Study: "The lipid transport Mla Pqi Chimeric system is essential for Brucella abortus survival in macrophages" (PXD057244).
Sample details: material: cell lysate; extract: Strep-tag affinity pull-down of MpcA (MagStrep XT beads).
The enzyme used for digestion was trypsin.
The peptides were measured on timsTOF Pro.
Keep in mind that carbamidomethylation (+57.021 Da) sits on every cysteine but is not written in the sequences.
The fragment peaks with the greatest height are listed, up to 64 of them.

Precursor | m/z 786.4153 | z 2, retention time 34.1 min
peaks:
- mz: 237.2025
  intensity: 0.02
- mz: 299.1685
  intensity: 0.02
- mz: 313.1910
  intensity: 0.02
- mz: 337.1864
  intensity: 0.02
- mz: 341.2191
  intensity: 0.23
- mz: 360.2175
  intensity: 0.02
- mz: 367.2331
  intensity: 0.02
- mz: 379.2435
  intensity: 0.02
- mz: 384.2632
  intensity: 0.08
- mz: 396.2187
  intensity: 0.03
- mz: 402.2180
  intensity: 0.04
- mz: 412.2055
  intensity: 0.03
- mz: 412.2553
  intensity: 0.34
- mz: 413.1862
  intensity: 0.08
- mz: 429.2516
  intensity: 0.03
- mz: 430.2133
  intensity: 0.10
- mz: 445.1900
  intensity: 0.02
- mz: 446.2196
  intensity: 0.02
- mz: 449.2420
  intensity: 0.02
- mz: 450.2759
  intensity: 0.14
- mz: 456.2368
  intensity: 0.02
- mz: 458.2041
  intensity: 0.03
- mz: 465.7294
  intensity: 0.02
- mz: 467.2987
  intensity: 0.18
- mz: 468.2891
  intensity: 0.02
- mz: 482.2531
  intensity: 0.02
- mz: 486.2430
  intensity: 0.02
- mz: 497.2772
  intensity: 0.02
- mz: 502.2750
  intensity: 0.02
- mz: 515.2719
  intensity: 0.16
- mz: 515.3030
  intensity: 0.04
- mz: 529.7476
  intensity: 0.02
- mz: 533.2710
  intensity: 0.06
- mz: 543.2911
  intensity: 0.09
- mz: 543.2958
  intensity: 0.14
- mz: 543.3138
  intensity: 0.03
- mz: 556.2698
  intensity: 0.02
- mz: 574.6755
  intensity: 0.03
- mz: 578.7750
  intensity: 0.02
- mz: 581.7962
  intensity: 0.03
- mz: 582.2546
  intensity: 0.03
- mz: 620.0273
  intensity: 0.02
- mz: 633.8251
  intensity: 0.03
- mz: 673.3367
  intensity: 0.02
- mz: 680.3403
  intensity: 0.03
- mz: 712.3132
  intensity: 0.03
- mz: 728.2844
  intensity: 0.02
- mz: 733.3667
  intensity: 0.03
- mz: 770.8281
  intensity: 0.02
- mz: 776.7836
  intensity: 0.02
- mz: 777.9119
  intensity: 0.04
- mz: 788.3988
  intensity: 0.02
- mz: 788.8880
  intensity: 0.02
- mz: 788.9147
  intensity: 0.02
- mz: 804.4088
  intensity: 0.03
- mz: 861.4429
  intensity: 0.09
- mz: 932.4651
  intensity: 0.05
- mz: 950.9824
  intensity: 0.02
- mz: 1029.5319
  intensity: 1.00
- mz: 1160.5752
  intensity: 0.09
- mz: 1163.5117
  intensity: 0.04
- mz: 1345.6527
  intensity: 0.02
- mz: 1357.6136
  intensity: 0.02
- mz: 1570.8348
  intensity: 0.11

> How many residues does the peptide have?
Peptide length = 16 residues.

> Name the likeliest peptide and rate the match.
LLNAMPAGATVSVGDR
Match confidence: 99%

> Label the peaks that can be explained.
y5 533.27; y9 861.44; y11 1029.53; y11²⁺ 515.27; y12 1160.58; y14 1345.65; y14²⁺ 673.34; b3 341.22; b4 412.26; b5 543.30; a4 384.26; a5 515.30; p-NH3²⁺ 777.91; internal-LNAM 430.21

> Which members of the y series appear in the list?
y5, y9, y11, y12 and y14.

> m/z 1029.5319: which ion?
The ion y11 accounts for m/z 1029.5319: the last 11 residues (PAGATVSVGDR), charge 1+.